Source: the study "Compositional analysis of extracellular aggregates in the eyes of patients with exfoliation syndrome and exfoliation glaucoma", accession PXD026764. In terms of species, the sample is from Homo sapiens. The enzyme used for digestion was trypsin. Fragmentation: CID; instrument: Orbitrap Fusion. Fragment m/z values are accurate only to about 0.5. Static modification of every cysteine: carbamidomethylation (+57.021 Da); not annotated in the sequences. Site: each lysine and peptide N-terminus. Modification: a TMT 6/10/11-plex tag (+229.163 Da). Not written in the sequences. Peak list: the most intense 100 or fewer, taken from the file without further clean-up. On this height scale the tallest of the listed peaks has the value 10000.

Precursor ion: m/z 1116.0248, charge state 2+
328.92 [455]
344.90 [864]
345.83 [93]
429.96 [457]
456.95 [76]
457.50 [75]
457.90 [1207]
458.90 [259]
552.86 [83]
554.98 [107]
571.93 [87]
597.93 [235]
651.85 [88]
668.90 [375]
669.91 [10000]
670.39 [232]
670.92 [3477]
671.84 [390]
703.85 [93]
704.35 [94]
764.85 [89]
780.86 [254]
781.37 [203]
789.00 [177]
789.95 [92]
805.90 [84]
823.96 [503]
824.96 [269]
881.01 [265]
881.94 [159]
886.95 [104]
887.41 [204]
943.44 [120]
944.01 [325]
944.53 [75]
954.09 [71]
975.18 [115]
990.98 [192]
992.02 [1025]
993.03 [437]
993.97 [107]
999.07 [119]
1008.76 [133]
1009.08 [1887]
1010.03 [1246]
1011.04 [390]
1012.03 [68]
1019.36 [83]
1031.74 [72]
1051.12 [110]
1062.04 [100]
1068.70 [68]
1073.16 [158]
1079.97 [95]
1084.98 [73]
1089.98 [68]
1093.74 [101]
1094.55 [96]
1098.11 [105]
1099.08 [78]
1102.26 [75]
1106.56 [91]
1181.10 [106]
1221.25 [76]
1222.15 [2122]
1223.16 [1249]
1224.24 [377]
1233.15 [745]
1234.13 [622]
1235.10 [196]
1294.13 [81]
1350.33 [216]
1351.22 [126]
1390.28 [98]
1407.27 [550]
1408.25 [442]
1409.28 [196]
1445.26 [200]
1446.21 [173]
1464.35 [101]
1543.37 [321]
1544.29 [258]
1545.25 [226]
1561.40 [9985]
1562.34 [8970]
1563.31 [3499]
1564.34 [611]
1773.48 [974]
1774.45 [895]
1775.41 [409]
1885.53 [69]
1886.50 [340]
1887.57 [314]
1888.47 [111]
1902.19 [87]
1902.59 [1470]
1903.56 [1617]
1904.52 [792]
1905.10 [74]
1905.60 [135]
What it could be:
1. DIPDP[+15.9949]GPP[+15.9949]GDQGP[+15.9949]P[+15.9949]GPDGPR [40%]
2. DIPDP[+15.9949]GPP[+15.9949]GDQGPP[+15.9949]GP[+15.9949]DGPR [20%]
3. DIPDPGP[+15.9949]P[+15.9949]GDQGP[+15.9949]P[+15.9949]GPDGPR [5%]
4. something else [35%]
Peak labels, assuming the first: y3 328.92 | b1 344.90 | a2 429.96 | b2 457.90 | b2 isotope 458.90 | y6 597.93 | b4 669.91 | y16++ 780.86 | y8 823.96 | y8 isotope 824.96 | y9 881.01 | y9 isotope 881.94 | y10-NH3 992.02 | y10-NH3 isotope 993.03 | y10 1009.08 | y10 isotope 1010.03 | b10 1222.15 | b10 isotope 1223.16 | b11 1350.33 | b11 isotope 1351.22 | b12 1407.27 | b12 isotope 1408.25 | y16-H2O 1543.37 | y16 1561.40 | y16 isotope 1562.34 | y18 1773.48 | y18 isotope 1774.45 | y19 1886.50 | y19 isotope 1887.57 | b17 1902.59 | b17 isotope 1903.56